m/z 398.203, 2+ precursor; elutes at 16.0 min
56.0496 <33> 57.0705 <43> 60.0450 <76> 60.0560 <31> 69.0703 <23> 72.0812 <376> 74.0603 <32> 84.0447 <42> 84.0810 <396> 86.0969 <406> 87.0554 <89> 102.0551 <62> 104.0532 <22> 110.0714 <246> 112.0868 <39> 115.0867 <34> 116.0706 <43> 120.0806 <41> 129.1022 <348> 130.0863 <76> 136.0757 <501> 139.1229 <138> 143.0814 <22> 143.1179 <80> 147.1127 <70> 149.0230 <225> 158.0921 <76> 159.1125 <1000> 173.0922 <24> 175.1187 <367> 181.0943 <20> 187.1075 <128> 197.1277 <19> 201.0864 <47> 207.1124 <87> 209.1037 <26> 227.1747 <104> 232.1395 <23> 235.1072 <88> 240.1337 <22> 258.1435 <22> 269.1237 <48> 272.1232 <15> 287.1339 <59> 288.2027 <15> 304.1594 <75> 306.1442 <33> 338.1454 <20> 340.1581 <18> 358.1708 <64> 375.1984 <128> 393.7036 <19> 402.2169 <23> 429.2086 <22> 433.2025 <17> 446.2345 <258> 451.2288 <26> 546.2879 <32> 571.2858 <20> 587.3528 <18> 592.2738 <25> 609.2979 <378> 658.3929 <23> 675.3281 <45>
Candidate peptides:
- SVYAAER: 99%
Modifications: none
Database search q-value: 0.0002
Observed mass: 794.391 Da
Order not fixed by the main ion series: S1-V2
Fragment ions: y1 at 175.1187, y2 at 304.1594, y3 at 375.1984, y4 at 446.2345, y5 at 609.2979, b2 at 187.1075, y1-NH3 at 158.0921, y2-NH3 at 287.1339, y3-NH3 at 358.1708, y4-NH3 at 429.2086, y5-NH3 at 592.2738, a1 at 60.0450, a2 at 159.1125, internal AA-CO at 115.0867, internal AA at 143.0814, internal AE-CO at 173.0922, internal AE at 201.0864, internal YA-CO at 207.1124, internal YA at 235.1072, internal AAE at 272.1232, internal YAA at 306.1442, imm. V at 72.0812, imm. E-H2O at 84.0447, imm. E at 102.0551, imm. R-NH3 at 112.0868, imm. Y at 136.0757

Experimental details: Sampled organism(s): Schistosoma mansoni. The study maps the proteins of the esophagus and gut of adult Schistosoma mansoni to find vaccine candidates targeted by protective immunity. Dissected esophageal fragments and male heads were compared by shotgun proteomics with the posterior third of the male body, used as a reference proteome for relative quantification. Conditions of this sample: material: male posterior third (back end); time: adult, 45 days after mouse infection; sex: male. The digest was prepared with trypsin.